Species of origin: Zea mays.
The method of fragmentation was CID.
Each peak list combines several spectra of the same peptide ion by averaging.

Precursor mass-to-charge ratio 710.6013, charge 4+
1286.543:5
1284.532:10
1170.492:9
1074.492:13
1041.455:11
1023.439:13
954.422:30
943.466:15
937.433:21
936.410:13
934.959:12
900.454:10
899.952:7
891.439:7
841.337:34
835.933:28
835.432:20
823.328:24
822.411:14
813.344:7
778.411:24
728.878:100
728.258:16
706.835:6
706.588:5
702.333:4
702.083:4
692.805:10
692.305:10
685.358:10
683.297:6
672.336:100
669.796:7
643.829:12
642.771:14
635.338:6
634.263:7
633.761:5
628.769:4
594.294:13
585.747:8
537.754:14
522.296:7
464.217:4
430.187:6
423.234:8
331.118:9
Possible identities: {"EGDMHGTLLSENVIGVIHDHYVTFR": 0.99}
Elemental formula: C125H191N35O39S
Calculated monoisotopic mass: 2838.3759 Da
Marked peaks: y11++ = 672.336 | y12++ = 728.878 | b8 = 841.337 | b9 = 954.422 | y14++ iso1 = 835.933 | y13++ = 778.411 | b8-H2O = 823.328 | y7 = 937.433 | y14++ = 835.432 | b7 = 728.258 | y16++ = 943.466 | y8++ = 537.754 | b12++ = 642.771 | y6 = 822.411 | y8 = 1074.492 | b9-H2O = 936.410 | y9++ = 594.294 | b10-H2O = 1023.439 | y16-NH3++ = 934.959 | y10++ = 643.829 | b10 = 1041.455 | b13++ iso1 = 692.805 | y15++ iso1 = 900.454 | b13++ = 692.305 | y5 = 685.358 | b12 = 1284.532 | b11 = 1170.492 | int(SEN) = 331.118 | y3 = 423.234 | b11++ = 585.747 | y15++ = 899.952 | b12-NH3++ = 634.263 | a8 = 813.344 | y15-NH3++ = 891.439 | y4 = 522.296 | b13-H2O++ = 683.297 | int(SENV) = 430.187 | b12-H2O++ = 633.761